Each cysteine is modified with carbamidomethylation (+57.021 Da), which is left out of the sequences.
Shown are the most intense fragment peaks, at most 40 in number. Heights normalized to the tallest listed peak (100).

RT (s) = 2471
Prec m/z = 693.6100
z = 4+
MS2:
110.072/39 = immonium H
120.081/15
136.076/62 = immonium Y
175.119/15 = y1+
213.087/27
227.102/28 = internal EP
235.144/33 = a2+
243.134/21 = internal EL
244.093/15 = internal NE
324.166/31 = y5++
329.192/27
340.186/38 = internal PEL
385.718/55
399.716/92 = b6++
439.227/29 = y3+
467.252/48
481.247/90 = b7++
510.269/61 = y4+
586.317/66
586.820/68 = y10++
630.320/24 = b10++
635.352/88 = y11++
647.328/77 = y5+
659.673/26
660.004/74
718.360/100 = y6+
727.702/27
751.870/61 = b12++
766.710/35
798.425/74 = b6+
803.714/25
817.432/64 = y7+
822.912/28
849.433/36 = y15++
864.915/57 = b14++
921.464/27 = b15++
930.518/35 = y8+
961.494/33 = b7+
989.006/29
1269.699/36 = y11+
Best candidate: YVERIHYIGQNEPELLVAHAYTR 99%
Modifications: none | Monoisotopic mass: 2770.4191 Da | Precursor mass error: -3.0 ppm | Share of listed intensity explained: 73% | Protein: Heme oxygenase 2 (HMOX2, P30519) | Stretches of unproven order: Y1-H6, G9-Q10, N11-E12, Y21-T22

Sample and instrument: Material from Homo sapiens was analysed. Digestion: trypsin. Which fragmentation method? HCD.